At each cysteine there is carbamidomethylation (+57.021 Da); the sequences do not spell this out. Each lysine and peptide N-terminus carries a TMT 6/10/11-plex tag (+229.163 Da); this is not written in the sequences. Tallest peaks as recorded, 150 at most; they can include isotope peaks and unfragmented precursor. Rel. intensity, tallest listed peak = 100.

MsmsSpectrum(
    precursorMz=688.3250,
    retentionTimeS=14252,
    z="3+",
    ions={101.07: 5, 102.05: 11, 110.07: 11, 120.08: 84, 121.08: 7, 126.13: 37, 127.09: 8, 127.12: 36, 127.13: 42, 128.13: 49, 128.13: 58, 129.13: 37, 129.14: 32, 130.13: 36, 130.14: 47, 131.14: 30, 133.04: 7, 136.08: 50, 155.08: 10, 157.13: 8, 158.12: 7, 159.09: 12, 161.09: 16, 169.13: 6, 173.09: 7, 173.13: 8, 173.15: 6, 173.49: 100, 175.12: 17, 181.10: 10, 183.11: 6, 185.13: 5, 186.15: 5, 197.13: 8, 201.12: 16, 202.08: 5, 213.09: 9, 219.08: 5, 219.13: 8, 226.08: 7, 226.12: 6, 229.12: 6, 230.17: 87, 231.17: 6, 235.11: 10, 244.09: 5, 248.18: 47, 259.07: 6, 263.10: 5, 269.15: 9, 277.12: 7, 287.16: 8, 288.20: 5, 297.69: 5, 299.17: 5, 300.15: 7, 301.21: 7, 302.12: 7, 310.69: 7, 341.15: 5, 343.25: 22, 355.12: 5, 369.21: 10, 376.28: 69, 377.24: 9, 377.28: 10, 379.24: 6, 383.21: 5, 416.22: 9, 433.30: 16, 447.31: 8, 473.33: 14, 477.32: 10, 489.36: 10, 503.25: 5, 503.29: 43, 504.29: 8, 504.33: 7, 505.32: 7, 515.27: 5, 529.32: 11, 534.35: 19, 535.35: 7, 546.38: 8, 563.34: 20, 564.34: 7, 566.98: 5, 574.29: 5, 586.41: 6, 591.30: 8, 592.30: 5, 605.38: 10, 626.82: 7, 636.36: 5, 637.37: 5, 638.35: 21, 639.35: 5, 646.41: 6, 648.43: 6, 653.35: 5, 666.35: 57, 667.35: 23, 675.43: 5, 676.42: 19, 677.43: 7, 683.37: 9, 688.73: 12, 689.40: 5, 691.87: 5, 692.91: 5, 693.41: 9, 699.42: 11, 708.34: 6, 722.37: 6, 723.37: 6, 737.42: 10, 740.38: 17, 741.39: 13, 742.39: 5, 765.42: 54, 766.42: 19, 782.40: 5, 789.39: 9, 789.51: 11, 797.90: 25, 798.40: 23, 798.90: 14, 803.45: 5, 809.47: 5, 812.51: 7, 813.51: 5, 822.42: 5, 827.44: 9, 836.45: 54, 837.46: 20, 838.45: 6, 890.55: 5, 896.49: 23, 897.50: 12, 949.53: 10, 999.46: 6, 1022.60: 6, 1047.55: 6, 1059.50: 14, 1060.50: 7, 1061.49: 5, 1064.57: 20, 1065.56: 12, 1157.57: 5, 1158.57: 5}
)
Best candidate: LCYVALDFENEM(ox)ATAA 99%
PTMs: oxidation on M12 | Theoretical neutral mass: 2061.9590 Da | Share of listed intensity explained: 48%
Ions assigned: 102.05 [imm E] | 120.08 [imm F] | 121.08 [imm F iso1] | 126.13 [reporter] | 127.12 [reporter] | 127.13 [reporter] | 128.13 [reporter] | 128.13 [reporter] | 129.13 [reporter] | 129.14 [reporter] | 130.13 [reporter] | 130.14 [reporter] | 131.14 [reporter] | 133.04 [imm C(cam)] | 136.08 [imm Y] | 161.09 [y2] | 230.17 [tag ion] | 231.17 [tag ion iso1] | 300.15 [internal-ALD] | 343.25 [b1] | 503.29 [b2] | 504.29 [b2 iso1] | 638.35 [a3] | 639.35 [a3 iso1] | 666.35 [b3] | 667.35 [b3 iso1] | 737.42 [a4] | 765.42 [b4] | 766.42 [b4 iso1] | 836.45 [b5] | 837.46 [b5 iso1] | 949.53 [b6] | 1064.57 [b7] | 1065.56 [b7 iso1]

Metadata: Sample: Sus scrofa domesticus. Experimental condition: strain: Large White; material: myocardial tissue. The digesting enzyme was trypsin. Spectra from Orbitrap Fusion, fragmentation method HCD.